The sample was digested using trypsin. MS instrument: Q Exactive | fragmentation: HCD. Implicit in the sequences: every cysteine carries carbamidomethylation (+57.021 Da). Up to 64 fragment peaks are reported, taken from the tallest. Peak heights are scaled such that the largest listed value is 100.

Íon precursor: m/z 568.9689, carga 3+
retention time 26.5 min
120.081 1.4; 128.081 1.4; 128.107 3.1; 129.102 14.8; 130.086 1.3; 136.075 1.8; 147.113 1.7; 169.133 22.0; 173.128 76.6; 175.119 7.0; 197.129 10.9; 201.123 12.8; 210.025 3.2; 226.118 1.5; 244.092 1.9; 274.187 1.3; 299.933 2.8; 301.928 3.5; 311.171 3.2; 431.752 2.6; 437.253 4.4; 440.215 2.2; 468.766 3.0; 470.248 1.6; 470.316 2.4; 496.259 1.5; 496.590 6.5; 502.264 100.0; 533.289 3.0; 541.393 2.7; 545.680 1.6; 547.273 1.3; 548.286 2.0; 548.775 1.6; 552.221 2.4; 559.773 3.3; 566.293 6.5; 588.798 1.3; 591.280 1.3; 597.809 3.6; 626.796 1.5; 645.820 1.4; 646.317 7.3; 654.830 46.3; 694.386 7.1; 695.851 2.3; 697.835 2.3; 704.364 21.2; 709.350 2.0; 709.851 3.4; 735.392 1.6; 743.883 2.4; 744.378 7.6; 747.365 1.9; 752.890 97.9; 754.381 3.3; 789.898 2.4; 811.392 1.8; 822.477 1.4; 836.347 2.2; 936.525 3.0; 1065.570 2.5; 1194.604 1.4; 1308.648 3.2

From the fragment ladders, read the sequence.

The precursor sits at m/z 568.9689 with charge 3+, so the neutral mass is 1703.885 Da.

y ladder, read from the C-terminal end, beginning with water plus a proton (19.018):
y1 175.119: +156.101 = R
y2 274.187: +99.068 = V
y3 437.253: +163.066 = Y
y4 566.293: +129.040 = E
y5 694.386: +128.093 = K
y6 822.477: +128.091 = K
y7 936.525: +114.048 = N
y8 1065.570: +129.045 = E
y9 1194.604: +129.034 = E
y10 1308.648: +114.044 = N
Remainder from the last y ion to MH+: 396.24 = a gap of unknown composition

The steps fix <gap 396.24>NEENKKEYVR, where a mass stands for residues that they leave open.

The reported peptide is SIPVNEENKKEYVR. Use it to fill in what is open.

Gap 396.24 -> SIPV (396.237)
Whole peptide: calculated 1703.884 Da, measured 1703.885.

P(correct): 99%
Fragment matches:
- 136.075: Y immonium
- 169.133: internal PV-CO
- 173.128: a2
- 175.119: y1
- 197.129: internal PV
- 201.123: b2
- 244.092: internal NE
- 274.187: y2
- 311.171: internal PVN
- 437.253: y3
- 440.215: internal PVNE
- 468.766: y7²⁺
- 502.264: y12³⁺
- 533.289: y8²⁺
- 548.286: y4-H2O
- 566.293: y4
- 588.798: y9-H2O²⁺
- 597.809: y9²⁺
- 645.820: y10-H2O²⁺
- 646.317: y10-NH3²⁺
- 654.830: y10²⁺
- 694.386: y5
- 695.851: y11-NH3²⁺
- 704.364: y11²⁺
- 743.883: y12-H2O²⁺
- 744.378: y12-NH3²⁺
- 752.890: y12²⁺
- 822.477: y6
- 936.525: y7
- 1065.570: y8
- 1194.604: y9
- 1308.648: y10